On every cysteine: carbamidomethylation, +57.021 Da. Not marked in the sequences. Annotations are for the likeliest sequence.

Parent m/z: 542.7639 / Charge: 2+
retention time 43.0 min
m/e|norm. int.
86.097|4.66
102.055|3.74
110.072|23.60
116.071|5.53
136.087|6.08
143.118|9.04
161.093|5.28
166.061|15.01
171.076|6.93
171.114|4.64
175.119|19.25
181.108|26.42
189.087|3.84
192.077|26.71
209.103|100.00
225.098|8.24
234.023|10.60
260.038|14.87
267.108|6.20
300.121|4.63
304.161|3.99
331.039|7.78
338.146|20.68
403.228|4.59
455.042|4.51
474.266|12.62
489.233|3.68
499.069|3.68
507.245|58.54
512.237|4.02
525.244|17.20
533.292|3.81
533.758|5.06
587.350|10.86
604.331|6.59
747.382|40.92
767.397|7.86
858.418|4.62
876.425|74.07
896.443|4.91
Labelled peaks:
86.097 imm L/I
102.055 imm E
110.072 imm H
143.118 int. AV-CO
171.114 int. AV
175.119 y1
181.108 a2
209.103 b2
267.108 int. HE
304.161 y2
338.146 b3
403.228 y3
474.266 y4
507.245 y8²⁺
533.758 prec-H2O²⁺
587.350 y5
747.382 y6
858.418 y7-H2O
876.425 y7
Proposed sequence: AHECLAVER
Assignment confidence: firm, 99%
Molecular formula: C44H73N15O15S; Theoretical neutral mass: 1083.5131 Da; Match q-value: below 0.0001; Source protein: Pyochelin synthetase PchE (pchE, G3XCV2); Residues: 204-212; Neutral mass: 1083.513 Da; Residues whose order the peaks leave open: none

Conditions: The sample is from Pseudomonas aeruginosa PAO1. Cells lysed by sonication; protein precipitated with ammonium acetate in methanol, reduced, alkylated and digested with trypsin; nanoLC-MS/MS on an EASY-nLC 1000 with a Q Exactive Plus, label-free shotgun proteomics. Conditions of this sample: strain: PAO1; material: cell lysate; medium: iron-starvation medium. Cleaved with trypsin.